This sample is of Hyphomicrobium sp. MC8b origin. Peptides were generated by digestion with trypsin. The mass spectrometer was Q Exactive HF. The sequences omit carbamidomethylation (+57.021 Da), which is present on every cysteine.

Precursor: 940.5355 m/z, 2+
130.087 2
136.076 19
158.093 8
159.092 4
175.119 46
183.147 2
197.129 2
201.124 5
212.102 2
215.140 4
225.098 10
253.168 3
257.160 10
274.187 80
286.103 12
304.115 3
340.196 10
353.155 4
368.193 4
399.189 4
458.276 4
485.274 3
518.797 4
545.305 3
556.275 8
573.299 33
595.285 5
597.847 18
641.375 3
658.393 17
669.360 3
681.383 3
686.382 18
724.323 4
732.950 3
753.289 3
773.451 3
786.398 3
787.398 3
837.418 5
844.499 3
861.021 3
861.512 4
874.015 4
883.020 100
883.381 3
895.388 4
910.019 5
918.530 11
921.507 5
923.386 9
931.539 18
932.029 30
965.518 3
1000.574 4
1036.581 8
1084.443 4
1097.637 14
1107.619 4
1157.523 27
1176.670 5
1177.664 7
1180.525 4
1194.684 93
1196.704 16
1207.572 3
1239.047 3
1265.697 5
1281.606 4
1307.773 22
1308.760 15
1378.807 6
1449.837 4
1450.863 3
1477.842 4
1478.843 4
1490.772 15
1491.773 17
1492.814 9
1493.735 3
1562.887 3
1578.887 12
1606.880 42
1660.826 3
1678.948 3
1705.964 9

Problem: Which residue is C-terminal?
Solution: R, that is, arginine.

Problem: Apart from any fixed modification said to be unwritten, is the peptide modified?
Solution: Modifications to report: none.

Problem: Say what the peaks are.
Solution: 175.119 = y(1)+ +R | 274.187 = y(2)+ +V | 773.451 = y(7)+ | 844.499 = y(8)+ +A | 1000.574 = y(10)+ +GV | 1097.637 = y(11)+ +P | 1194.684 = y(12)+ +P | 597.847 = y(12)++ | 1307.773 = y(13)+ +L | 883.020 = y(17)++ | 304.115 = b(3)+ +DTS | 573.299 = b(5)+ +LR | 686.382 = b(6)+ +L | 1036.581 = b(10)+ | 518.797 = b(10)++ | 1107.619 = b(11)+ +A | 1265.697 = b(13)+ +GT | 1477.842 = b(15)+ +IV | 1606.880 = b(16)+ +E | 1705.964 = b(17)+ +V | 158.093 = y(1)-NH3+ | 257.160 = y(2)-NH3+ | 485.274 = y(4)-NH3+ | 1176.670 = y(12)-H2O+ | 1177.664 = y(12)-NH3+ | 874.015 = y(17)-H2O++ | 286.103 = b(3)-H2O+ | 399.189 = b(4)-H2O+ | 556.275 = b(5)-NH3+ | 669.360 = b(6)-NH3+ | 545.305 = b(11)-H2O++ | 681.383 = b(14)-NH3++ | 658.393 = a(6)+ | 1449.837 = a(15)+ | 1578.887 = a(16)+ | 931.539 = p-H2O++ | 932.029 = p-NH3++ | 197.129 = int TI-H2O | 201.124 = int SL | 215.140 = int TI | 458.276 = int TSLR | 1478.843 = b(15)+ 13C

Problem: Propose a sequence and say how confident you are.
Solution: DTSLRLPPGVAGTIVEVR 0.99

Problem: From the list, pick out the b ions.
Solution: b3, b5, b6, b10, b11, b13, b15, b16 and b17.

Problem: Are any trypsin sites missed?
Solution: Total missed: 1 (after R5).